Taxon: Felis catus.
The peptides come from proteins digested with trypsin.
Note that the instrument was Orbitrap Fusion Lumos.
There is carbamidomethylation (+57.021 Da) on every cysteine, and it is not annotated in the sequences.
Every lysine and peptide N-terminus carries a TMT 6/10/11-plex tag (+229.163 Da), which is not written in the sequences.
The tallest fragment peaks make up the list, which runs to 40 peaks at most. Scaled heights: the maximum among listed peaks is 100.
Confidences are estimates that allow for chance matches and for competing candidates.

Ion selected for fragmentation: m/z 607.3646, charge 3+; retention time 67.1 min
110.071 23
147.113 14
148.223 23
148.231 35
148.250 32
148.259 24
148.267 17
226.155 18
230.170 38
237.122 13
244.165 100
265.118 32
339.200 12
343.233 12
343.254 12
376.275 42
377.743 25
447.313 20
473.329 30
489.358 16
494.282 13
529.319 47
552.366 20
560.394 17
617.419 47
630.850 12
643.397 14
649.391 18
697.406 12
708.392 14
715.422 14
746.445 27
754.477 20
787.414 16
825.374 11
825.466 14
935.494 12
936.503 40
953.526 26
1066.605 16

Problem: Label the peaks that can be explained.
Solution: 376.275 y_1 +K | 447.313 y_2 +A | 560.394 y_3 +L | 617.419 y_4 +G | 754.477 y_5 +H | 377.743 y_5++ | 529.319 b_3 +ALD | 697.406 b_5 +PA | 825.466 b_7 +AG | 953.526 b_8 +Q | 1066.605 b_9 +L | 630.850 b_11++ +HG | 936.503 b_8-NH3 | 110.071 immonium H | 230.170 whole tag

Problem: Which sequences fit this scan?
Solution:
- ALDPAAGQLHGLAK (very strong)